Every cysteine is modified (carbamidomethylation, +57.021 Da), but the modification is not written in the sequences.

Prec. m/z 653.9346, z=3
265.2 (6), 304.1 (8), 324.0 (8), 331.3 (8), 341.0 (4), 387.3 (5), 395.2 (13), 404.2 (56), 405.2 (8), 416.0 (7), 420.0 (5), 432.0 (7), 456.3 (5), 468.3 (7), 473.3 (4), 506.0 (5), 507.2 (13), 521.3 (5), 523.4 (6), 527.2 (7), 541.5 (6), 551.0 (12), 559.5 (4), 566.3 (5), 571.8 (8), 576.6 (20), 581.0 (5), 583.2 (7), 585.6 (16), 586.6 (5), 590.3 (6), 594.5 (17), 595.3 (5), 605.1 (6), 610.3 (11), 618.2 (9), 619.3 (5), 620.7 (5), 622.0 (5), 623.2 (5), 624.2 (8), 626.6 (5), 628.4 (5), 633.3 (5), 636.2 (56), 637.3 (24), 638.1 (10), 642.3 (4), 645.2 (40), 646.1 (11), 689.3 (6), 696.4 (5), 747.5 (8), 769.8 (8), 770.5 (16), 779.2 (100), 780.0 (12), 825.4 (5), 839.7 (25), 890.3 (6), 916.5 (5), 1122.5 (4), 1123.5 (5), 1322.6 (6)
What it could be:
* KCDPHEATCYDDGKTY	99%
Modifications: only the fixed ones | Elemental formula: C81H118N22O31S2 | Theoretical neutral mass: 1958.7775 Da | Matched intensity: 35% | Bonds covered: 7 of 15 | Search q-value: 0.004 | Protein match: Fibronectin (FN1, P02751) | Protein positions: 2378-2393 | Stretches of unproven order: C2-D3, P4-H5, E6-A7, T8-D11, G13-K14, T15-Y16
Fragment annotation: 468.3 is y(4) | 583.2 is y(5) | 1122.5 is y(9) | 1322.6 is y(11) | 779.2 is y(13) 2+ | 916.5 is y(15) 2+ | 404.2 is b(3) | 689.3 is b(11) 2+ | 839.7 is b(14) 2+ | 265.2 is y(2)-H2O | 566.3 is y(5)-NH3 | 769.8 is y(13)-H2O 2+ | 610.3 is a(5) | 405.2 is b(3) isotope

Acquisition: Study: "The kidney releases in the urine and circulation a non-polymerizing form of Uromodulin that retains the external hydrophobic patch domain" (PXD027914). Sample from Homo sapiens. Sample conditions: method: Orbitrap Fusion Lumos, chymotrypsin digest, CID. The protease used was chymotrypsin. The experiment used CID for fragmentation. The fragment scans are low resolution (about ±0.5 m/z).